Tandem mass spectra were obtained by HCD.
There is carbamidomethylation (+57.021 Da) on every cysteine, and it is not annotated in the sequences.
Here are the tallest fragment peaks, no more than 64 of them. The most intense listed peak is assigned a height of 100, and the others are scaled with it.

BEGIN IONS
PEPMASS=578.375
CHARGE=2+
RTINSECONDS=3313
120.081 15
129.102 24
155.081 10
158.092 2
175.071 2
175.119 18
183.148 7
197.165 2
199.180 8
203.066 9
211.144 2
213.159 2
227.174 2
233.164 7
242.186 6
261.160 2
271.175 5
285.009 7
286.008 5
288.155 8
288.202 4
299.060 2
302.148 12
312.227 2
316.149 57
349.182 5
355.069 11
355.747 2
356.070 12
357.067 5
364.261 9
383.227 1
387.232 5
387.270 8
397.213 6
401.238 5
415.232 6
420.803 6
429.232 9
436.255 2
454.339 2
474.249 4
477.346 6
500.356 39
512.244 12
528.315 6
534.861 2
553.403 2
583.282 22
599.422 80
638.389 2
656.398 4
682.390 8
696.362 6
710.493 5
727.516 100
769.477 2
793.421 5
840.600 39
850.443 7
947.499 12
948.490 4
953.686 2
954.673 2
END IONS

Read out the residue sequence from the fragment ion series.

From precursor m/z 578.375 and charge 2+, the neutral mass comes to 1154.735 Da.

Take water plus a proton (19.018) as the start and read the y series from the C-terminus:
y1 175.119: +156.101 = R
y2 288.202: +113.083 = L/I
y3 387.270: +99.068 = V
y4 500.356: +113.086 = L/I
y5 599.422: +99.066 = V
y6 727.516: +128.094 = K
y7 840.600: +113.084 = L/I
y8 953.686: +113.086 = L/I
Final y -> MH+: 202.06 = a gap that could be D + S

b ladder, starting at 1.007 for a proton, read from the N-terminus:
b2 203.066: +202.059 = a gap that could be A + M, or D + S
b3 316.149: +113.083 = L/I
b4 429.232: +113.083 = L/I
b6 656.398: +227.166 = a gap that could be K + V
b7 769.477: +113.079 = L/I
What is left from the last b ion to MH+ less water: 368.26 = an unresolved gap

That gives [202.059]LLKVLVLR; these steps do not settle the rest. Mass does not tell L from I, so L stands for either.

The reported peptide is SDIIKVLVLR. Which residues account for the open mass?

The gap of 202.059 is SD, calculated 202.059.
The peptide's calculated mass is 1154.739 Da.

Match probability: 0.99
Peak annotations: 175.119 -> y1 +R, 288.202 -> y2 +L, 387.270 -> y3 +V, 500.356 -> y4 +L, 599.422 -> y5 +V, 727.516 -> y6 +K, 364.261 -> y6 2+, 840.600 -> y7 +I, 420.803 -> y7 2+, 953.686 -> y8 +I, 477.346 -> y8 2+, 534.861 -> y9 2+ +D, 203.066 -> b2 +SD, 316.149 -> b3 +I, 429.232 -> b4 +I, 656.398 -> b6 +KV, 769.477 -> b7 +L, 158.092 -> y1-NH3, 271.175 -> y2-NH3, 710.493 -> y6-NH3, 355.747 -> y6-NH3 2+, 638.389 -> b6-H2O, 175.071 -> a2, 288.155 -> a3, 401.238 -> a4, 199.180 -> int II-CO, 213.159 -> int VL, 227.174 -> int II, 242.186 -> int IK, 312.227 -> int VLV, 454.339 -> int IIKV